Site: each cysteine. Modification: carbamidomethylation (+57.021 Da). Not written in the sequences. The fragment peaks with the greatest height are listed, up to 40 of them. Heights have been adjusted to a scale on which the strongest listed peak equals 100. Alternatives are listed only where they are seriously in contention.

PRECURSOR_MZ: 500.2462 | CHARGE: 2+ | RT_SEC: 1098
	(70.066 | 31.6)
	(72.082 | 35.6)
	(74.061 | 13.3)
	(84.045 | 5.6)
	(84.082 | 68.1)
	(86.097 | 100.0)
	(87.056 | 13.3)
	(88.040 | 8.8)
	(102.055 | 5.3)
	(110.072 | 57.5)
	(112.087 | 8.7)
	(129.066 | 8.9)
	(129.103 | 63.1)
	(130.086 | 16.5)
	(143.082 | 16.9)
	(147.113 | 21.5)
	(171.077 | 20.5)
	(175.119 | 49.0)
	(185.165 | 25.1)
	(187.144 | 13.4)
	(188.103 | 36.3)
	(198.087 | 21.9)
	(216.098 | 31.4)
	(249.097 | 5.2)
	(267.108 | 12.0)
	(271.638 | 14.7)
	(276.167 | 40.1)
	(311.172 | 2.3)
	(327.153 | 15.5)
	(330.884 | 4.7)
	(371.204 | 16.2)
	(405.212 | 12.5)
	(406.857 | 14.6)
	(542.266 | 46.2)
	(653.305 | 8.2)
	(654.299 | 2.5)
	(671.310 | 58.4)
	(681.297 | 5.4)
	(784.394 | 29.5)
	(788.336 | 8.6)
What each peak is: 175.119 [y1 +R] | 276.167 [y2 +T] | 405.212 [y3 +E] | 542.266 [y4 +H] | 271.638 [y4^2+] | 671.310 [y5 +E] | 784.394 [y6 +I] | 216.098 [b2 +NT] | 653.305 [y5-H2O] | 327.153 [y5-H2O^2+] | 198.087 [b2-H2O] | 311.172 [b3-H2O] | 87.056 [a1] | 188.103 [a2] | 249.097 [int. EH-H2O] | 267.108 [int. EH] | 74.061 [imm T] | 84.045 [imm E-H2O] | 86.097 [imm L/I] | 102.055 [imm E] | 110.072 [imm H] | 112.087 [imm R-NH3]
Possible sequences:
1. NTIEHETR | secure, 99%
Modifications: none | Formula: C40H66N14O16 | Monoisotopic mass: 998.4781 Da | Cleavages seen: 6 of 7 | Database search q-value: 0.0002 | Stretches of unproven order: N1-T2

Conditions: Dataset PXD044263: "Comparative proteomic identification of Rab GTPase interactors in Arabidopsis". Sample organism: Arabidopsis thaliana. Proteolysis was carried out with trypsin. What were the spectra measured on? Q Exactive.